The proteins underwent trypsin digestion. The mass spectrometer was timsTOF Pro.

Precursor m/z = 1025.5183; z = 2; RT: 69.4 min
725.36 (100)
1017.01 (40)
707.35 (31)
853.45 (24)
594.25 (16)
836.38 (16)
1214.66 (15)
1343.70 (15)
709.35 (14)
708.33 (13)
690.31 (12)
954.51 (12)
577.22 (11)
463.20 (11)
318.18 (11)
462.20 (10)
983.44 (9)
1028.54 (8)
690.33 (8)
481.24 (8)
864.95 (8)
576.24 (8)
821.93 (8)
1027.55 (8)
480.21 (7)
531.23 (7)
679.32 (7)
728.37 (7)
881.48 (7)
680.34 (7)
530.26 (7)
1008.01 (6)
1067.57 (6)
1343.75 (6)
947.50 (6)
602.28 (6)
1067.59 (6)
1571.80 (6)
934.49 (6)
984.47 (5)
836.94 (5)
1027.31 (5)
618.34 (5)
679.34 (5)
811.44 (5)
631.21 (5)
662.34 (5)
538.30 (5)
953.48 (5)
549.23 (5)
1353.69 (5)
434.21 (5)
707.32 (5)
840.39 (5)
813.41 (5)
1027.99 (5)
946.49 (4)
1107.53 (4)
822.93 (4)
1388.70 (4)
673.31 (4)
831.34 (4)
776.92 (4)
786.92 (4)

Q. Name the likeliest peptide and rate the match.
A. TGYSANIEFLTKPFYNGK
Confidence in the match: 0.99

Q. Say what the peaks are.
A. y3 = 318.18 | b5-H2O = 462.20 | b5 = 480.21 | y4 = 481.24 | b6-H2O = 576.24 | b6-NH3 = 577.22 | b6 = 594.25 | a7 = 679.34 | b7-NH3 = 690.31 | b7 = 707.35 | y6-NH3 = 708.33 | y6 = 725.36 | y13-H2O 2+ = 776.92 | b8 = 836.38 | y7 = 853.45 | y15 2+ = 864.95 | y16 2+ = 946.49 | y8 = 954.51 | b9 = 983.44 | parent-NH3 2+ = 1017.01 | y9 = 1067.59 | y10 = 1214.66 | y11 = 1343.70

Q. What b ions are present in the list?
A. b5, b6, b7, b8 and b9.